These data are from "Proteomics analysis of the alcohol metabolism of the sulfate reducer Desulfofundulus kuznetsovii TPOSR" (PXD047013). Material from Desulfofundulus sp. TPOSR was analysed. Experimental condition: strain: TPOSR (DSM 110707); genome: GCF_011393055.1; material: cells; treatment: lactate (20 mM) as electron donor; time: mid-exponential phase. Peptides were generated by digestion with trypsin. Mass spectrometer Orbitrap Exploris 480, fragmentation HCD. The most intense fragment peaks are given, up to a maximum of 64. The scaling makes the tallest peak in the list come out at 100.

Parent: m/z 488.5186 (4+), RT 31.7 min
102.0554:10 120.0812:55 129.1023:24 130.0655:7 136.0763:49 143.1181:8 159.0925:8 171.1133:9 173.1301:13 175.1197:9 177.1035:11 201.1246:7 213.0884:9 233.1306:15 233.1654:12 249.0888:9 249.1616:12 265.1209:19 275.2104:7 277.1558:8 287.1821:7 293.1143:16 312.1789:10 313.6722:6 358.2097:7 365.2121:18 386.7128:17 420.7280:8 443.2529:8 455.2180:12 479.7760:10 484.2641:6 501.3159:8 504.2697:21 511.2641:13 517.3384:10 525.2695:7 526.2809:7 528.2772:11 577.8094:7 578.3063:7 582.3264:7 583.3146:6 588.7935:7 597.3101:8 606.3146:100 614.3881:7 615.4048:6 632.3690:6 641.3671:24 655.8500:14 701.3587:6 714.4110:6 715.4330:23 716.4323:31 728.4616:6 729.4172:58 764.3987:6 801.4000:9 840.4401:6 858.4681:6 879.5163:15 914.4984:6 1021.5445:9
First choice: GDKVQLVGFGTFEIRER - strong, 90%
Formula: C87H139N25O26; Monoisotopic mass: 1950.0323 Da; Explained intensity: 32%; Bonds covered: 7 of 16; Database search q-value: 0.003; Measured neutral mass: 1950.045 Da
Matched peaks:
102.0554 10 immonium E
120.0812 55 immonium F
129.1023 24 none
130.0655 7 none
136.0763 49 none
143.1181 8 none
159.0925 8 none
171.1133 9 none
173.1301 13 none
175.1197 9 y(1)
177.1035 11 none
201.1246 7 none
213.0884 9 none
233.1306 15 none
233.1654 12 none
249.0888 9 none
249.1616 12 none
265.1209 19 none
275.2104 7 none
277.1558 8 none
287.1821 7 y(4)^2+
293.1143 16 none
312.1789 10 b(6)-18^2+
313.6722 6 none
358.2097 7 none
365.2121 18 none
386.7128 17 none
420.7280 8 none
443.2529 8 none
455.2180 12 none
479.7760 10 none
484.2641 6 p-17^4+
501.3159 8 none
504.2697 21 y(8)^2+
511.2641 13 none
517.3384 10 none
525.2695 7 none
526.2809 7 none
528.2772 11 b(5)
577.8094 7 y(9)^2+
578.3063 7 y(9)^2+ isotope
582.3264 7 none
583.3146 6 none
588.7935 7 none
597.3101 8 y(10)-18^2+
606.3146 100 y(10)^2+
614.3881 7 none
615.4048 6 none
632.3690 6 none
641.3671 24 b(6)
655.8500 14 y(11)^2+
701.3587 6 none
714.4110 6 none
715.4330 23 none
716.4323 31 none
728.4616 6 none
729.4172 58 none
764.3987 6 none
801.4000 9 none
840.4401 6 none
858.4681 6 none
879.5163 15 none
914.4984 6 none
1021.5445 9 none